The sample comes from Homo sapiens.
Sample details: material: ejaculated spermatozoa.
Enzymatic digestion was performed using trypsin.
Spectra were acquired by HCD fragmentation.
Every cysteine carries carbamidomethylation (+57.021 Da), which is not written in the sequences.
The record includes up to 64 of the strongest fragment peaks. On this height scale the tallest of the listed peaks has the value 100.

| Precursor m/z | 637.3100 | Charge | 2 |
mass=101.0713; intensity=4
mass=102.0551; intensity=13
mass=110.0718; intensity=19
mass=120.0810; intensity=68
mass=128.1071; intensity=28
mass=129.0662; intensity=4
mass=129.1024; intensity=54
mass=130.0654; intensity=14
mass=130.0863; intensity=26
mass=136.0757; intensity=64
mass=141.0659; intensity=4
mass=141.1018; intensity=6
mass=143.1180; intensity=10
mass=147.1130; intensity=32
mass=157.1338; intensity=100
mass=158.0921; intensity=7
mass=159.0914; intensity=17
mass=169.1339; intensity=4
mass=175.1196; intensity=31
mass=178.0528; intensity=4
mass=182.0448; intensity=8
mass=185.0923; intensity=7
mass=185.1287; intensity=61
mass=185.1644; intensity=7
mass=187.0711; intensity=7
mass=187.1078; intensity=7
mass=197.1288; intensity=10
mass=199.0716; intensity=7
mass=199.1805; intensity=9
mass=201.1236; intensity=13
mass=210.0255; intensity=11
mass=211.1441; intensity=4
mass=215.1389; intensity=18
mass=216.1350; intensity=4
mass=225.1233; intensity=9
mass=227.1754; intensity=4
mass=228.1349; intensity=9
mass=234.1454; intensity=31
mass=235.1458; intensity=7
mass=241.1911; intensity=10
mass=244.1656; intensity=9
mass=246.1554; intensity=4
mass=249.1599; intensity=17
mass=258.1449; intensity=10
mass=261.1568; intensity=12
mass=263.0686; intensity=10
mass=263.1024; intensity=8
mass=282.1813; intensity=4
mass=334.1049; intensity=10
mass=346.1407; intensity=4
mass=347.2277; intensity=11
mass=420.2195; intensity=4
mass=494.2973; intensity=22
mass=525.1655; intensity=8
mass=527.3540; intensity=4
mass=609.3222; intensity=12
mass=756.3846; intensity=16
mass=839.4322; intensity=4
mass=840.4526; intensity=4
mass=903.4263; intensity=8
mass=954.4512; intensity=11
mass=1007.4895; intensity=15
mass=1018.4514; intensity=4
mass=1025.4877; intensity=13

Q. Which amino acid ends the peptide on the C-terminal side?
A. It is lysine (K).

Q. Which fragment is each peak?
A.
147.1130 → y_1 +K
234.1454 → y_2 +S
347.2277 → y_3 +L
494.2973 → y_4 +F
609.3222 → y_5 +D
756.3846 → y_6 +F
903.4263 → y_7 +M[Oxidation]
1018.4514 → y_8 +D
185.1287 → b_2 +AL
129.1024 → y_1-H2O
130.0863 → y_1-NH3
216.1350 → y_2-H2O
839.4322 → y_7-CH4SO
954.4512 → y_8-CH4SO
1025.4877 → y_9-CH4SO
157.1338 → a_2
187.0711 → AD internal
201.1236 → LS internal
261.1568 → FL internal
263.0686 → DM[Oxidation] internal
263.1024 → FD internal
334.1049 → ADM[Oxidation] internal
525.1655 → DM[Oxidation]FD internal
120.0810 → imm F

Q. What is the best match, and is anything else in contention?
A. ALADM[Oxidation]FDFLSK, probability 99%

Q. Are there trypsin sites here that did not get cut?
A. The peptide contains none.

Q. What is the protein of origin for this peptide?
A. Cilia- and flagella-associated protein 91 (CFAP91, Q7Z4T9), residues 575 to 585.

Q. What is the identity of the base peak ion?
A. The signal at m/z 157.1338 is annotated a_2: the first 2 residues (AL), charge 1+, minus CO.